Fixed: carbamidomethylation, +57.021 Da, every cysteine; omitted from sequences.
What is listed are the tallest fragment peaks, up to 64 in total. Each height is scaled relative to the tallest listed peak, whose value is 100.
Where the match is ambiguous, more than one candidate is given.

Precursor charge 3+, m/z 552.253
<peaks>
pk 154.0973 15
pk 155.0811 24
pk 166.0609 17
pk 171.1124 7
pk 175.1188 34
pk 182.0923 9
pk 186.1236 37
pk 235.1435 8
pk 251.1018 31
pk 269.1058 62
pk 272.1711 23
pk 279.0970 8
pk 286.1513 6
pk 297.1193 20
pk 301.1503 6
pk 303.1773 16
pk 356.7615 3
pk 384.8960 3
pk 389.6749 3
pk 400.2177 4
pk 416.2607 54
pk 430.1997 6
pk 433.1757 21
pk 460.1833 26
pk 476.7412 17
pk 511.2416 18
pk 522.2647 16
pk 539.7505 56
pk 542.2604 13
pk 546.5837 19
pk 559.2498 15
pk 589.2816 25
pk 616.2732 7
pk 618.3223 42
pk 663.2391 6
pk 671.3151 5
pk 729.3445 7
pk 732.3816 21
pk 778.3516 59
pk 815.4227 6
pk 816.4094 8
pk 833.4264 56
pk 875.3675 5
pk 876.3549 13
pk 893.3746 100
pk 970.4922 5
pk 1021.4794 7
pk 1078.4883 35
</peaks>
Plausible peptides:
#1 QADYVGKDCSDIQR | almost certain, 99%
Modified residues: only the fixed ones; Elemental formula: C67H107N21O26S; Bond coverage: 9 of 13; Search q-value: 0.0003; Protein match: Fibrinogen alpha chain isoform X1 (fga, A0A1S3SBW9)
Matched peaks: {"175.1188": "y(1)", "303.1773": "y(2)", "416.2607": "y(3)", "618.3223": "y(5)", "778.3516": "y(6)", "389.6749": "y(6)++", "893.3746": "y(7)", "1021.4794": "y(8)", "511.2416": "y(8)++", "1078.4883": "y(9)", "539.7505": "y(9)++", "589.2816": "y(10)++", "286.1513": "y(2)-NH3", "301.1503": "y(5)-NH3++", "875.3675": "y(7)-H2O", "876.3549": "y(7)-NH3", "182.0923": "b(2)-H2O", "297.1193": "b(3)-H2O", "460.1833": "b(4)-H2O", "559.2498": "b(5)-H2O", "616.2732": "b(6)-H2O", "430.1997": "b(8)-H2O++", "546.5837": "precursor-NH3+++", "186.1236": "int GK", "251.1018": "int DY-CO", "279.0970": "int DY", "400.2177": "int VGKD"}

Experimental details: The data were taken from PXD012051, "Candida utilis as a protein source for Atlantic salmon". Taxonomy: Salmo salar. Peptides were generated by digestion with trypsin. Acquisition was done on Q Exactive.